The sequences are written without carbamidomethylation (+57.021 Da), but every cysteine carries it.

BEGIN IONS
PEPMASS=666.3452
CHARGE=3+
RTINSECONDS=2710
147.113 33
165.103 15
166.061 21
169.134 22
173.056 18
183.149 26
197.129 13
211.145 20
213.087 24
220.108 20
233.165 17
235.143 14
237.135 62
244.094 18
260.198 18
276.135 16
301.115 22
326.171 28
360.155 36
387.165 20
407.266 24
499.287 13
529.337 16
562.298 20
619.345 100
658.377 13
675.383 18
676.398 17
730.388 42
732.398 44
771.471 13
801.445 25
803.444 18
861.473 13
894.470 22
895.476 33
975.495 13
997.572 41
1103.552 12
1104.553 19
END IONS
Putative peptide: VHPIDIGAGDQFQPDFLK
Confidence in the match: 99%
Modified residues: none
Precursor error: +4.2 ppm
Intensity explained: 61%
Bonds covered: 11 of 17
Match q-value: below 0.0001
Order not fixed by the main ion series: V1-H2, P3-D5, G9-D10, F12-Q13, P14-D15
Fragment assignments:
619.345	y5+
237.135	b2+
732.398	b7+
360.155	int(PDF)
147.113	y1+
326.171	int(PID)
183.149	int(PI-CO)
213.087	int(PD)
407.266	y3+
301.115	int(GDQ)
894.470	y7+
562.298	b5+
211.145	int(PI)
173.056	int(GD)
803.444	b8+
675.383	b6+
260.198	y2+
244.094	int(DQ)
276.135	int(QF)
975.495	b10+
1103.552	b11+

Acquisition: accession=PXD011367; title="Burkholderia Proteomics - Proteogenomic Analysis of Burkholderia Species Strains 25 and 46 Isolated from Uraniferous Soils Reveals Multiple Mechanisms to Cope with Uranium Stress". The analysed material came from Burkholderia sp. H5.7(2011). Experimental condition: strain: SRS-46; genome: SAMN08567954; material: cells; treatment: uranyl nitrate; dose: 1000 µM uranium; time: 1 day; medium: 4 M medium with 0.04% yeast extract. Protein digestion was performed with trypsin. The instrument in this experiment was Q Exactive.